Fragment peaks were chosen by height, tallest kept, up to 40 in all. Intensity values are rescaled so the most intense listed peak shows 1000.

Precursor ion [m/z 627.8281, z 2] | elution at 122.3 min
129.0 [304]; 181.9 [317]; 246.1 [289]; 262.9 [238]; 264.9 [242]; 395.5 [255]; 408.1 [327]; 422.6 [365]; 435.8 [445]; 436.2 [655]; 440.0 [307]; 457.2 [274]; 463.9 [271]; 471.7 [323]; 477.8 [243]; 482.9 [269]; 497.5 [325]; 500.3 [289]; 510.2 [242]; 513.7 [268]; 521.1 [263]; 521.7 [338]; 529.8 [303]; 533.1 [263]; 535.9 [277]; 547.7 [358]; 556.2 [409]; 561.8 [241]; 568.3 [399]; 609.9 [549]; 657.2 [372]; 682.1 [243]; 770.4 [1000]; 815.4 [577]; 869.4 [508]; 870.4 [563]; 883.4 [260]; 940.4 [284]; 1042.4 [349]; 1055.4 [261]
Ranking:
  AGADGILTYFAR | 0.99
Calculated mass: 1253.6404 Da
Intensity explained: 27%
Bonds covered: 8 of 11
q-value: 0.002
Protein match: Delta-aminolevulinic acid dehydratase (hemB, Q0K650)
Position in protein: 311-322
Neutral mass: 1253.642 Da
Identified fragments:
- b2, 129.0
- b3-H2O, 181.9
- y2, 246.1
- a6, 457.2
- y4, 556.2
- y5, 657.2
- y6, 770.4
- y7, 883.4
- y8, 940.4
- y9, 1055.4

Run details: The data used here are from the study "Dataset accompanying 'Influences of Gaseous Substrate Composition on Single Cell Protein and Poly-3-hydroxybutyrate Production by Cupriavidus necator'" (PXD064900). The origin of the sample is Cupriavidus necator H16. Recorded for this sample: strain: H16 (ATCC 17699); material: cell pellet; medium: defined minimal medium DSM 55 modified. The peptides come from proteins digested with trypsin. Tandem mass spectra were obtained on Orbitrap Fusion Lumos. Fragment m/z values are accurate only to about 0.5.